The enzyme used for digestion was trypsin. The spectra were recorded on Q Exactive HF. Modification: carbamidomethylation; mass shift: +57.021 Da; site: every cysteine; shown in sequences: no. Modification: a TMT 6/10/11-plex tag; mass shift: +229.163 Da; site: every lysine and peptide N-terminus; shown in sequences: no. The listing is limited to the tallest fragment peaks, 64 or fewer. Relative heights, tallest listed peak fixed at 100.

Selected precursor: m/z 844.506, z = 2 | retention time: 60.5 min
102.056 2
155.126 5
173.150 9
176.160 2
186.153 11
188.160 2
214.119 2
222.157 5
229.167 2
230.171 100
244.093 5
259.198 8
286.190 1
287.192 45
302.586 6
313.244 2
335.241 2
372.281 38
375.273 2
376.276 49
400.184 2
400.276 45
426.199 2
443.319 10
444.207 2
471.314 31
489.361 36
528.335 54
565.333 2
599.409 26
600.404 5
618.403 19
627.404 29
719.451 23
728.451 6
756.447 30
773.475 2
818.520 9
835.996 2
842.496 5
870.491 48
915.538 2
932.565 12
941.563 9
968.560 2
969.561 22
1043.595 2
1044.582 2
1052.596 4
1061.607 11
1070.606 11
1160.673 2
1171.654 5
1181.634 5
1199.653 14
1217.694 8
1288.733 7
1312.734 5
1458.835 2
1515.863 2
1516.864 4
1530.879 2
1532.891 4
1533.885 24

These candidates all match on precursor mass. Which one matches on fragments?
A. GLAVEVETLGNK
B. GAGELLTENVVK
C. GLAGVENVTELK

GLAGVENVTELK, listed as C. Count the b and y ions that match: 7 for A, 3 for B and 21 for C.

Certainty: almost certain
Peak labels:
102.06 immonium E
214.12 NV internal
230.17 tag ion
244.09 EN internal
259.20 a1
287.19 b1
372.28 a2
376.28 y1
400.18 GVEN internal
400.28 b2
443.32 a3
444.21 ENVT internal
471.31 b3
489.36 y2
528.34 b4
599.41 a5
618.40 y3
627.40 b5
719.45 y4
728.45 a6
756.45 b6
818.52 y5
836.00 precursor-NH3++
842.50 a7
870.49 b7
915.54 y6-NH3
932.57 y6
941.56 a8
969.56 b8
1043.60 y7-H2O
1044.58 y7-NH3
1052.60 b9-H2O
1061.61 y7
1070.61 b9
1160.67 y8
1171.65 a10
1181.63 b10-H2O
1199.65 b10
1217.69 y9
1288.73 y10
1312.73 b11